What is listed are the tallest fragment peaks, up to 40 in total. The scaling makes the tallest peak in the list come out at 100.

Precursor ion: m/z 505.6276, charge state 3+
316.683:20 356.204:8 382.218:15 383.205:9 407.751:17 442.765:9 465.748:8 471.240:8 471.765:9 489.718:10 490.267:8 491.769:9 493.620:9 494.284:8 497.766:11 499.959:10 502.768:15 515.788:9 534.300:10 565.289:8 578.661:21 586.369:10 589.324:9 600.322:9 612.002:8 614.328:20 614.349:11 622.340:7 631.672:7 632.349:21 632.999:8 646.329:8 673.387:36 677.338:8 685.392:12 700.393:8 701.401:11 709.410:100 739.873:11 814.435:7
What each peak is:
* 673.39 = y6
* 534.30 = y10(2+)
* 709.41 = y13(2+) +PRP
* 632.35 = b6
* 316.68 = b6(2+)
* 515.79 = b10(2+)
* 614.35 = b6-18
* 356.20 = b7-18(2+)
* 499.96 = p-17(3+)
ID: PPRPPSPISTIQPK (weak)
Measured neutral mass: 1513.861 Da

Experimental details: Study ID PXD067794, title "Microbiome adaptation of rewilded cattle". The sample material stems from Bos taurus. Experimental condition: material: feces; setting: rewilded free-ranging herd, forest and coastal foraging; extract: microbial cell protein, in-gel tryptic digest. The peptides come from proteins digested with trypsin. Analysis was carried out on timsTOF Pro.